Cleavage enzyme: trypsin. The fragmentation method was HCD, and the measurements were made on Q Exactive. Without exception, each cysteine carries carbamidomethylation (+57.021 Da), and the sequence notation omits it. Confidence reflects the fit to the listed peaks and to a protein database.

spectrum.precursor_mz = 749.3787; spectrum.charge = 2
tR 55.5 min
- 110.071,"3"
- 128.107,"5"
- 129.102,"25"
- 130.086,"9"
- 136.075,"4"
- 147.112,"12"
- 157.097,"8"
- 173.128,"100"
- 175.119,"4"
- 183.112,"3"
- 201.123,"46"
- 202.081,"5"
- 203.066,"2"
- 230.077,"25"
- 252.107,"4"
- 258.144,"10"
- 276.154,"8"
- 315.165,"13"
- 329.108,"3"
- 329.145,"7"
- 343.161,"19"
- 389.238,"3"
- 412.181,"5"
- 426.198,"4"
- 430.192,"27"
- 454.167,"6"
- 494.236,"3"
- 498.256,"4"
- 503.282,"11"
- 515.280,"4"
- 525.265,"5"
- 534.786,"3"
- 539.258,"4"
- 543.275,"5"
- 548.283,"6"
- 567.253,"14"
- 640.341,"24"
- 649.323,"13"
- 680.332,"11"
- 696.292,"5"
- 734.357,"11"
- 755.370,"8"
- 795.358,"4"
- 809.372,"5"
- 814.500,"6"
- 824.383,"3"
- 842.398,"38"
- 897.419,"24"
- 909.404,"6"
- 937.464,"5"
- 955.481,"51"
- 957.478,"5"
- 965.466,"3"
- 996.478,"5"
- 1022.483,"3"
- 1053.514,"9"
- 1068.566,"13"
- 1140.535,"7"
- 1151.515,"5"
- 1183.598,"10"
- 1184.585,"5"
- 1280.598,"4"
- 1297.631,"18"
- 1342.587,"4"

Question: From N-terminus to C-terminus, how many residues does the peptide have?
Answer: Length: 13 residues.

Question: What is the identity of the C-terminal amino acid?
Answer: K (lysine).

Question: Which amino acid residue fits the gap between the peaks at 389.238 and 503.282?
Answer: The residue matching the gap of 114.044 is asparagine (N), residue mass 114.043.

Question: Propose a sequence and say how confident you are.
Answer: TVNDILSDHNIEK
How sure: firm

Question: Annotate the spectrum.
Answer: H immonium 110.071, y1-H2O 129.102, y1-NH3 130.086, y1 147.112, a2 173.128, b2-H2O 183.112, b2 201.123, internal-ND-CO 202.081, internal-SD 203.066, internal-ND 230.077, internal-HN 252.107, y2-H2O 258.144, y2 276.154, b3 315.165, internal-VND 329.145, internal-NDI 343.161, y3 389.238, b4-H2O 412.181, b4 430.192, internal-SDHN 454.167, internal-HNIE 494.236, y4 503.282, a5 515.280, b5-H2O 525.265, y9++ 534.786, b5 543.275, y5 640.341, y11++ 649.323, y6 755.370, y7-H2O 824.383, y7 842.398, y8-H2O 937.464, y8 955.481, y9 1068.566, y10 1183.598, y11-NH3 1280.598, y11 1297.631

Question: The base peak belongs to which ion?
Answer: The identity of the m/z 173.128 peak is a2: the first 2 residues (TV), charge 1+, minus CO.

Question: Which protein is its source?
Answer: D-3-phosphoglycerate dehydrogenase 2 (SER33, P40510), residues 413 to 425.